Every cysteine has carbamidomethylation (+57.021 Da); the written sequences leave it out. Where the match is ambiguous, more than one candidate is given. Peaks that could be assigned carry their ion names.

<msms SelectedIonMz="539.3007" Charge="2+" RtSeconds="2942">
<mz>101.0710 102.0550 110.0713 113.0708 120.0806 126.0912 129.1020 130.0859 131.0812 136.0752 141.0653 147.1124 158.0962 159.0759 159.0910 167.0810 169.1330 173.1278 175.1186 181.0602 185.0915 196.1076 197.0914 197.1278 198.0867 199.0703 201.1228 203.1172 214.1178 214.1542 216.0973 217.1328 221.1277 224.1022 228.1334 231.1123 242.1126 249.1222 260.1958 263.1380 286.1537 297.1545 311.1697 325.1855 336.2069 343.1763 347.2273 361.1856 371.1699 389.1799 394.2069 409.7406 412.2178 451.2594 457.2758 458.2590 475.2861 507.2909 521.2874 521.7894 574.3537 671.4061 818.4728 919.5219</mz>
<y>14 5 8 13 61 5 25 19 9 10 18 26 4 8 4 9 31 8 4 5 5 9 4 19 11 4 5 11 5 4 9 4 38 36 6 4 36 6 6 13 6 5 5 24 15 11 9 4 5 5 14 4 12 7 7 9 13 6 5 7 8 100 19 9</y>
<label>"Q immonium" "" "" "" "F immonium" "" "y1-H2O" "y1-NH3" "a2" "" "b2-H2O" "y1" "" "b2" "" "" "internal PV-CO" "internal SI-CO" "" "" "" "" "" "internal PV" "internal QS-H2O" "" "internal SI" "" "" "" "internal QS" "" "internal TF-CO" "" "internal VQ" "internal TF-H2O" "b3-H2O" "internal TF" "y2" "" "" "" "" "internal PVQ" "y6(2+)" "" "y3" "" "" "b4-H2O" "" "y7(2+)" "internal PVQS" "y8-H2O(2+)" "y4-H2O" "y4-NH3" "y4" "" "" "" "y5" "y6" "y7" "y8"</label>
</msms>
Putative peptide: GTTFPVQSIK
Probability: 0.99
Modified residues: none | Molecular formula: C49H80N12O15 | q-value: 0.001 | Protein: Phosphomannomutase (Bm1_38705, A0A0H5SJM2) | Species: Brugia malayi | Precursor neutral mass: 1076.587 Da

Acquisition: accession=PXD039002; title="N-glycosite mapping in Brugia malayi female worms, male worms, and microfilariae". The material is from Brugia malayi. Cleaved with trypsin. Spectra from Q Exactive, fragmentation method HCD.